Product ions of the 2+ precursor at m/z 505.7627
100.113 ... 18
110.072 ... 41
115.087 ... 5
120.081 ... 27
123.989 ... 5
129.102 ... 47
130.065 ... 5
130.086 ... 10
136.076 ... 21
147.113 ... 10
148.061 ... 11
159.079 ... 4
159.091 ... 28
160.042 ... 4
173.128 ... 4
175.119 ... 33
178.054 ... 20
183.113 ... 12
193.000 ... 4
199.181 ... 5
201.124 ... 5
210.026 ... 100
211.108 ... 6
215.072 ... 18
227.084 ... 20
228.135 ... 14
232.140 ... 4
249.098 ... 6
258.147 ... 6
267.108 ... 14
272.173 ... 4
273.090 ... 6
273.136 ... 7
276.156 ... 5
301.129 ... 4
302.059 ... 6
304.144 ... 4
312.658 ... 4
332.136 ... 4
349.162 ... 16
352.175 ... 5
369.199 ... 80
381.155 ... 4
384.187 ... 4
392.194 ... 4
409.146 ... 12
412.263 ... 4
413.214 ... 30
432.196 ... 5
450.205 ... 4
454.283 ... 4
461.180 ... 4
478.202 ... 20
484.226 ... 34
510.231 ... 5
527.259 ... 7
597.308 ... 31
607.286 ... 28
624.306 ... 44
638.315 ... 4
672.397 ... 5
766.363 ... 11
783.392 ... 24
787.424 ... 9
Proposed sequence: LNWLDHGR
Probability: 99%
Chemical formula: C45H67N15O12 | Calculated mass: 1009.5094 Da | Backbone bonds with an ion: 6 of 7 | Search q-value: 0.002 | Protein: Talin-1 (Tln1, P26039) | Position in protein: 171-178 | Species: Mus musculus | Observed mass: 1009.511 Da | Cleavage: one end was not made by the enzyme
Marked peaks: y1 +R at 175.119; y2 +G at 232.140; y3 +H at 369.199; y4 +D at 484.226; y5 +L at 597.308; y6 +W at 783.392; y6^2+ at 392.194; b2 +LN at 228.135; y3-17 at 352.175; y6-17 at 766.363; b2-17 at 211.108; b5-18 at 624.306; imm(H) at 110.072; imm(W) at 159.091

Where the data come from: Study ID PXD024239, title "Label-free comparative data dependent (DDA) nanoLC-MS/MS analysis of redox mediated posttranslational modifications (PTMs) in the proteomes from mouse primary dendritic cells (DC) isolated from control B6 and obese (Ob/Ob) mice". The sample is from Mus musculus. Proteolysis: trypsin. Tandem mass spectra were obtained on Q Exactive HF.